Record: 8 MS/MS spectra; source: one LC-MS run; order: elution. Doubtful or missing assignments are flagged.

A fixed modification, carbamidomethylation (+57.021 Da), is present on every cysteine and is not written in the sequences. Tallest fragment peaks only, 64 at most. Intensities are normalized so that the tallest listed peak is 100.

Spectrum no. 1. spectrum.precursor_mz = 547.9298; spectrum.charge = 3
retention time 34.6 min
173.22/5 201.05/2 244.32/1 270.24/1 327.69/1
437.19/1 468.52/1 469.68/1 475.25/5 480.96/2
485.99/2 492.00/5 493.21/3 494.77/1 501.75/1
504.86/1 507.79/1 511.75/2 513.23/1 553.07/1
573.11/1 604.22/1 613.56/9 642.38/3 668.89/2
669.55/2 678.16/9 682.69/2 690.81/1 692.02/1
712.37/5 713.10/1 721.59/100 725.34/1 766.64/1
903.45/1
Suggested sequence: SLSEGADEKAN(deam)GTHPK (good)
Mods: deamidation on N11
Molecular formula: C67H108N20O28
Bond coverage: 4 of 15
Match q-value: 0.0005
From protein: Pleckstrin and Sec7 domain containing 3 (PSD3, A0AAA9SYK3)
Species: Bos taurus
Residues whose order the peaks leave open: S1-L2, G5-D7, E8-K16
Fragment annotation:
* 173.22 = a2
* 492.00 = y9^2+
* 613.56 = y12^2+
* 642.38 = b7-H2O
* 678.16 = y13^2+
* 712.37 = y14-H2O^2+
* 721.59 = y14^2+

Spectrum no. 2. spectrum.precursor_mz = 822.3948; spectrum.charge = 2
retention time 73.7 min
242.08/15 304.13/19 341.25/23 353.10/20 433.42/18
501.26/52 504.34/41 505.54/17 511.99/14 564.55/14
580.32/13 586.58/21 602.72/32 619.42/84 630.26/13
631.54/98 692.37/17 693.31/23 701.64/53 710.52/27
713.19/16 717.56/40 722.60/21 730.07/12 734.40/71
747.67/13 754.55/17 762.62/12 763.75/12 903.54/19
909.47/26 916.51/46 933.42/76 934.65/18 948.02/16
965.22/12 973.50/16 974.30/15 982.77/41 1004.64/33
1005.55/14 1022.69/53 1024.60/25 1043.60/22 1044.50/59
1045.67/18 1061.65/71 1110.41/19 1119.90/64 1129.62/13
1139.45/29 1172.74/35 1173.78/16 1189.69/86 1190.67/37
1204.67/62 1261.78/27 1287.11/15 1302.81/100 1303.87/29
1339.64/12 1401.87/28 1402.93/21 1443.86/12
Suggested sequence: IQVLQQQADDAEER at M+1 (good)
Mods: none
Molecular formula: C67H111N21O27
Bond coverage: 10 of 13
Residues whose order the peaks leave open: I1-Q2, Q7-A8, E13-R14
Fragment annotation:
* 242.08 = b2
* 304.13 = y2
* 341.25 = b3
* 433.42 = y3
* 504.34 = y4
* 564.55 = b5-H2O
* 619.42 = y5
* 692.37 = b6-H2O or y12-H2O^2+
* 701.64 = y12^2+
* 710.52 = b6
* 734.40 = y6
* 909.47 = b8
* 933.42 = y8
* 1024.60 = b9
* 1043.60 = y9-H2O
* 1061.65 = y9
* 1189.69 = y10
* 1190.67 = y10 isotope
* 1302.81 = y11
* 1303.87 = y11 isotope
* 1339.64 = b12
* 1401.87 = y12
* 1402.93 = y12 isotope

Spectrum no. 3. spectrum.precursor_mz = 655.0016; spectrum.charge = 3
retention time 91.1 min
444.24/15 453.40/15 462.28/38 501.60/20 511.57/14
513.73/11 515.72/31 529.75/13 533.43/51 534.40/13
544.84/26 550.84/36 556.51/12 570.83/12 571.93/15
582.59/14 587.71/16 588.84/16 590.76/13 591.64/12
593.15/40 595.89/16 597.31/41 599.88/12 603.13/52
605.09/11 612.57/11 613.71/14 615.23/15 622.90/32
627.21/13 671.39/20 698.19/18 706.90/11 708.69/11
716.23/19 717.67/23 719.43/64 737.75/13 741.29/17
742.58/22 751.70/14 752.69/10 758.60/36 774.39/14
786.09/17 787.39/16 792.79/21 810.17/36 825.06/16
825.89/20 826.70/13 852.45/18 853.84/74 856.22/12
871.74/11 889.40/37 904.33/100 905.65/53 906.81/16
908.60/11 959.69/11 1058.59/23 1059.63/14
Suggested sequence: GVTSGQEN(deam)GKVWSVASTVR (good)
Mods: deamidation on N8
Molecular formula: C83H135N25O30
Bond coverage: 9 of 18
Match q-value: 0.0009
From protein: Cell adhesion molecule 4 (CADM4, F1N646)
Species: Bos taurus
Residues whose order the peaks leave open: G1-V2, G5-Q6, E7-N8, G9-V11, S13-V14, S16-R19
Fragment annotation:
* 462.28 = y4
* 529.75 = b11^2+
* 533.43 = y5
* 534.40 = y5 isotope
* 603.13 = y17^3+
* 622.90 = b12^2+
* 717.67 = y13^2+
* 719.43 = y7
* 751.70 = b15^2+
* 774.39 = b8
* 810.17 = y15^2+
* 853.84 = y16^2+
* 904.33 = y17^2+
* 905.65 = y8
* 906.81 = y8 isotope
* 1058.59 = b11
* 1059.63 = b11 isotope

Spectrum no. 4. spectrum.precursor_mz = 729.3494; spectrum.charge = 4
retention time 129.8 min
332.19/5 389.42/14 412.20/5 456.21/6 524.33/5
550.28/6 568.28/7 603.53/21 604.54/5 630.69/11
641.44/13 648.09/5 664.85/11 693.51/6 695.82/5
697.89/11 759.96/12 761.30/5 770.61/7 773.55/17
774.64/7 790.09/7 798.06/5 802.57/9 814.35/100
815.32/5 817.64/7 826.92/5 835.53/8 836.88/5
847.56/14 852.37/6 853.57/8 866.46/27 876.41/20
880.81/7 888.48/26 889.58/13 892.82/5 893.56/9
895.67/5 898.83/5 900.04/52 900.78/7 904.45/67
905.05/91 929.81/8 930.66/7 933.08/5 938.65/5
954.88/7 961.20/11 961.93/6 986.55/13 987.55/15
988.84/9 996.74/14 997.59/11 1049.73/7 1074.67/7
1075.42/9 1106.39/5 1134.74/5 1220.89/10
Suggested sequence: TTDGVYEGVAIGGDRYPGSTFMDHVLR at M+1 (tentative) / TTDGVYEGVAIGGDR(cit)YPGSTFMDHVLR (speculative)
The 1 Da shift has two readings: isotope or deamidation.
Fragment annotation, taking the likeliest candidate:
* 456.21 = b5-H2O
* 524.33 = y4
* 603.53 = y16^3+
* 630.69 = y11^2+
* 664.85 = y18^3+
* 697.89 = y19^3+
* 759.96 = y21^3+
* 790.09 = y13^2+
* 814.35 = y22^3+
* 847.56 = y14^2+
* 866.46 = y24^3+
* 961.20 = y17^2+
* 987.55 = y18-H2O^2+
* 996.74 = y18^2+
* 1074.67 = y20^2+
* 1106.39 = b11
* 1220.89 = y22^2+

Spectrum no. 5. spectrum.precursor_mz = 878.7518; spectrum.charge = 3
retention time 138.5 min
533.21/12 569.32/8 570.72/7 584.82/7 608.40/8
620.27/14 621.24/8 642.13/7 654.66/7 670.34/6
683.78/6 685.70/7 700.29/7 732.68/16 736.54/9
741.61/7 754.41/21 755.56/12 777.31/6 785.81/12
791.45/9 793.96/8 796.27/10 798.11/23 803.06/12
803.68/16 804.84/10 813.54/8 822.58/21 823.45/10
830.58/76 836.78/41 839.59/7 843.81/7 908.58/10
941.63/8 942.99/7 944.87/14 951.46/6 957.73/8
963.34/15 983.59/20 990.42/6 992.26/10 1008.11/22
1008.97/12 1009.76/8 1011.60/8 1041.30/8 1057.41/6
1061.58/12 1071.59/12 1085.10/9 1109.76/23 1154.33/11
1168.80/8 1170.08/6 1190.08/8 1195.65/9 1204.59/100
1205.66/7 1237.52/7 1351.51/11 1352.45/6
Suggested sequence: LLPFHLQLFQNNCGESDQDTEK at M+1 (tentative) / LLPFHLQLFQNN(deam)CGESDQDTEK (speculative) / LLPFHLQLFQN(deam)NCGESDQDTEK (speculative) / LLPFHLQLFQ(deam)NNCGESDQDTEK (speculative)
From protein: ENDOD1 protein (ENDOD1, A7YY77)
Species: Bos taurus
Fragment annotation, taking the likeliest candidate:
* 584.82 = y10^2+
* 608.40 = b5
* 620.27 = y5
* 813.54 = b13^2+
* 836.78 = y14^2+
* 951.46 = y8
* 990.42 = y9-H2O
* 1071.59 = b18^2+
* 1109.76 = b9
* 1237.52 = b10

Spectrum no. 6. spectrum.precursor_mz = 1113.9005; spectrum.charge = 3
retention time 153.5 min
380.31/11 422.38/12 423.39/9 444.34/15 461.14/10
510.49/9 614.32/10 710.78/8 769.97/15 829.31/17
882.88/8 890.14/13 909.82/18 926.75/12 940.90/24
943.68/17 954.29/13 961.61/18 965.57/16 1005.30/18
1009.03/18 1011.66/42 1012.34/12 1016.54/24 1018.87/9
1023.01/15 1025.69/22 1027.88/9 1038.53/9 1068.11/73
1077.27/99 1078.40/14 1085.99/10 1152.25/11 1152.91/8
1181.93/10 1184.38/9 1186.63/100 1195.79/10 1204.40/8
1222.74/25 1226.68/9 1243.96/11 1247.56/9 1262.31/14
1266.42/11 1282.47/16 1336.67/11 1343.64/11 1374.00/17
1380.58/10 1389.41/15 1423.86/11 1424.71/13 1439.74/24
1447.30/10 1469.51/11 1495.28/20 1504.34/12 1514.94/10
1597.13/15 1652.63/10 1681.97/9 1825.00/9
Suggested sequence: ICTLVHTAMDNPADLTATNITPTEALLQWK at M+1 (fair)
Fragment annotation:
* 444.34 = y7^2+ or y3-NH3
* 461.14 = y3
* 1011.66 = b19-H2O^2+
* 1068.11 = b20-H2O^2+
* 1077.27 = b20^2+
* 1186.63 = y10
* 1226.68 = b23^2+
* 1336.67 = b12-NH3
* 1424.71 = b13
* 1439.74 = b27^2+
* 1514.94 = y13
* 1597.13 = b29^2+
* 1652.63 = b15
* 1825.00 = b17

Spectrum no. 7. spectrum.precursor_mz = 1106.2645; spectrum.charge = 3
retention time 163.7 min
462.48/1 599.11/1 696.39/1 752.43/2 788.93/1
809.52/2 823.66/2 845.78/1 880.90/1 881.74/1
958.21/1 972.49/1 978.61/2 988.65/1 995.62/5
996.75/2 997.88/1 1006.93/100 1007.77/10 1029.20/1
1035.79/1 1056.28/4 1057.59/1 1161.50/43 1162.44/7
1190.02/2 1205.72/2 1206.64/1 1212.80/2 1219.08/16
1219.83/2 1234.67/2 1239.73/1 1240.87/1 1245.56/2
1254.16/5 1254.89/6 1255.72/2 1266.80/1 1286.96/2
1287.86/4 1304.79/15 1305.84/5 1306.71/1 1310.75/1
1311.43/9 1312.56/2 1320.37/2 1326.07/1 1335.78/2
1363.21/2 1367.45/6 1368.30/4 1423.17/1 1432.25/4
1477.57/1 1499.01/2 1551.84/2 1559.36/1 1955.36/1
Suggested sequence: LVNQQLLADPLVPPQLTIKDFYMTDSISR at M+1 (fair) / LVNQQLLADPLVPPQ(deam)LTIKDFYMTDSISR (speculative)
The 1 Da shift has two readings: isotope or deamidation.
From protein: NADH-ubiquinone oxidoreductase 75 kDa subunit, mitochondrial (NDUFS1, P15690)
Species: Bos taurus
Fragment annotation, taking the likeliest candidate:
* 995.62 = b9
* 996.75 = b9 isotope
* 1006.93 = y17^2+
* 1056.28 = y18^2+
* 1161.50 = y20^2+
* 1205.72 = b11
* 1206.64 = b11 isotope
* 1219.08 = y21^2+
* 1234.67 = y10
* 1287.86 = b12-NH3
* 1304.79 = b12
* 1305.84 = b12 isotope
* 1367.45 = y24^2+

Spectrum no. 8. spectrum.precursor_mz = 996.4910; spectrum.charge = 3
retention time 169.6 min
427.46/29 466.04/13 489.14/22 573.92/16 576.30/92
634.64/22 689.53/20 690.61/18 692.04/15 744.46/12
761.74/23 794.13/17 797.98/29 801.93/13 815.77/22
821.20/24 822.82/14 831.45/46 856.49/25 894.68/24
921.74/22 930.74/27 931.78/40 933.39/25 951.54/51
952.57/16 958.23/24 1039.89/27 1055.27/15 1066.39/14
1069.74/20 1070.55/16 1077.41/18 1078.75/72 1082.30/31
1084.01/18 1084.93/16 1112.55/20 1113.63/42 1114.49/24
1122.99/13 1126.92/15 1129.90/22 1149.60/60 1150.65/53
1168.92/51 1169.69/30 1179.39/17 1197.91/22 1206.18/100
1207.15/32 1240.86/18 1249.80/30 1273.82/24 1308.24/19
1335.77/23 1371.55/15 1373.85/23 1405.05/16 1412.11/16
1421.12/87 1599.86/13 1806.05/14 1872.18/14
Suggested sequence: SYSSSSGSLMPSLESLDLSQ(deam)VAAISNDLK (tentative) / SYSSSSGSLMPSLESLDLSQVAAISNDLK at M+1 (speculative)
The 1 Da shift has two readings: isotope or deamidation.
Fragment annotation, taking the likeliest candidate:
* 466.04 = y9^2+
* 489.14 = y4
* 573.92 = y11^2+
* 576.30 = y5
* 689.53 = y6
* 744.46 = y14^2+
* 831.45 = y8
* 856.49 = b9
* 921.74 = b18^2+
* 930.74 = y9
* 1066.39 = y20^2+ or b11-H2O
* 1078.75 = b21^2+
* 1122.99 = y21^2+
* 1197.91 = b24-H2O^2+
* 1249.80 = b25^2+
* 1421.12 = b28^2+

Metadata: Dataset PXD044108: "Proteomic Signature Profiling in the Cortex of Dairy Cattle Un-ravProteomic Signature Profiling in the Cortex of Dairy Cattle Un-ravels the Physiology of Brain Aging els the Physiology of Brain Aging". The sample originates from Bos taurus. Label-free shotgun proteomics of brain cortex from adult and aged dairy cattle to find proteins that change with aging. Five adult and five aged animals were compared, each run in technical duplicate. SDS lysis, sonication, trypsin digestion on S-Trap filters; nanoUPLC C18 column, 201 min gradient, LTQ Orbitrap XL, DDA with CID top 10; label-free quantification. Sample details: material: brain cortex; health: healthy; treatment: aged (16-24 years). Enzyme: trypsin. Acquired with CID fragmentation. Fragment masses are of low resolution, good to about 0.5 m/z.